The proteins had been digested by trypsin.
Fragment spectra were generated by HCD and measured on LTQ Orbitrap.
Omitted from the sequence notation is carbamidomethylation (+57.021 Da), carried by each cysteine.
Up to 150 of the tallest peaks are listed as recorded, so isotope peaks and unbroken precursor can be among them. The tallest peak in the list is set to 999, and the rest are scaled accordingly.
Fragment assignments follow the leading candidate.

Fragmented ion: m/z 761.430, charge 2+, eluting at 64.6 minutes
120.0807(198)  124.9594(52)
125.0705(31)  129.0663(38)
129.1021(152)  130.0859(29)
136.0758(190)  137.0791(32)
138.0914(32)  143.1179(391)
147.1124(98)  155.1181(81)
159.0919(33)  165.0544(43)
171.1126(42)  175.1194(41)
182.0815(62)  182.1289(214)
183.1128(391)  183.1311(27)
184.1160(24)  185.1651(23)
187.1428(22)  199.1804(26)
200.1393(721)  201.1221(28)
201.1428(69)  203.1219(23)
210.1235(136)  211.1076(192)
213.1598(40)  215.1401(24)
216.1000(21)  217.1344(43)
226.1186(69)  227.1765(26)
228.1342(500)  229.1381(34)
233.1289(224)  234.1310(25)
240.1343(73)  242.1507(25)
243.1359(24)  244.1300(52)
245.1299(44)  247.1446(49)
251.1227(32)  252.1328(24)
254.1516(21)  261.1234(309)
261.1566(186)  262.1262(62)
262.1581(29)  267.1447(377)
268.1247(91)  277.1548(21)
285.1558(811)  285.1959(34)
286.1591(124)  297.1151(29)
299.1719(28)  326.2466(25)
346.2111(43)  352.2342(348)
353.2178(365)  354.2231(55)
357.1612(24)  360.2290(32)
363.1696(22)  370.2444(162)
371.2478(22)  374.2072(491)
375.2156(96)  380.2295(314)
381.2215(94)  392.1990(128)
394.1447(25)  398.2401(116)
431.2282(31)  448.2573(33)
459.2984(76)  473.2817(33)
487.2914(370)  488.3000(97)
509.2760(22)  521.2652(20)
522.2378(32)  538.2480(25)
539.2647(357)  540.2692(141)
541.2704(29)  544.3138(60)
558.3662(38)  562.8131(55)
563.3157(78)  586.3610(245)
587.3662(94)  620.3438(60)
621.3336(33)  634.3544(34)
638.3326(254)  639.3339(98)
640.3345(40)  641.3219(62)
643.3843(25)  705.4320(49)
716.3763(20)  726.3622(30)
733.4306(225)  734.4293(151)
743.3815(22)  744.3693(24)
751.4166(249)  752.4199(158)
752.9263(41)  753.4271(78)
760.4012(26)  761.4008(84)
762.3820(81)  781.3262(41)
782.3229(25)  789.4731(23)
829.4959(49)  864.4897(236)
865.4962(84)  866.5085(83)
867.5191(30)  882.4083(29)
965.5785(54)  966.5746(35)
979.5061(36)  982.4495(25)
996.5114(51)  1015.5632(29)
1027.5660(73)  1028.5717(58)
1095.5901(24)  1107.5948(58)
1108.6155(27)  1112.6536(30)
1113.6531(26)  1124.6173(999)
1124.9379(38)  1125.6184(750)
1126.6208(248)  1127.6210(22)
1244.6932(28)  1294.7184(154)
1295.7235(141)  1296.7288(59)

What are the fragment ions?
147.11 -> y1 | 261.16 -> y2 | 392.20 -> y3 | 539.26 -> y4 | 638.33 -> y5 | 751.42 -> y6 | 1027.57 -> y8 | 1124.62 -> y9 | 562.81 -> y9^2 | 1294.72 -> y11 | 228.13 -> b2 | 285.16 -> b3 | 398.24 -> b4 | 129.10 -> y1-H2O | 130.09 -> y1-NH3 | 244.13 -> y2-NH3 | 522.24 -> y4-NH3 | 1107.59 -> y9-NH3 | 210.12 -> b2-H2O | 211.11 -> b2-NH3 | 267.14 -> b3-H2O | 380.23 -> b4-H2O | 965.58 -> b9-H2O | 1112.65 -> b10-H2O | 200.14 -> a2 | 370.24 -> a4 | 143.12 -> int(GI-CO) | 171.11 -> int(GI) | 185.17 -> int(IV-CO) | 199.18 -> int(II-CO) | 213.16 -> int(IV) | 227.18 -> int(II) | 233.13 -> int(PY-CO) | 247.14 -> int(VF) | 261.12 -> int(PY) | 277.15 -> int(YI) | 326.25 -> int(IIV) | 360.23 -> int(IVF) | 374.21 -> int(IPY) | 431.23 -> int(GIPY) | 487.29 -> int(IPYI) | 586.36 -> int(PYIIV) | 733.43 -> int(PYIIVF) | 120.08 -> Imm-F | 136.08 -> Imm-Y | 137.08 -> Imm-Y+i | 201.14 -> a2+i | 229.14 -> b2+i | 234.13 -> int(PY-CO)+i | 262.13 -> int(PY)+i | 262.16 -> y2+i | 286.16 -> b3+i | 371.25 -> a4+i | 540.27 -> y4+i | 541.27 -> y4+2i | 587.37 -> int(PYIIV)+i | 639.33 -> y5+i | 640.33 -> y5+2i | 734.43 -> int(PYIIVF)+i | 752.42 -> y6+i | 753.43 -> y6+2i | 966.57 -> b9-H2O+i | 1028.57 -> y8+i | 1113.65 -> b10-H2O+i | 1125.62 -> y9+i | 1126.62 -> y9+2i | 1127.62 -> y9+3i | 1295.72 -> y11+i | 1296.73 -> y11+2i

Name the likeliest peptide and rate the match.
QVGIPYIIVFMNK (99%)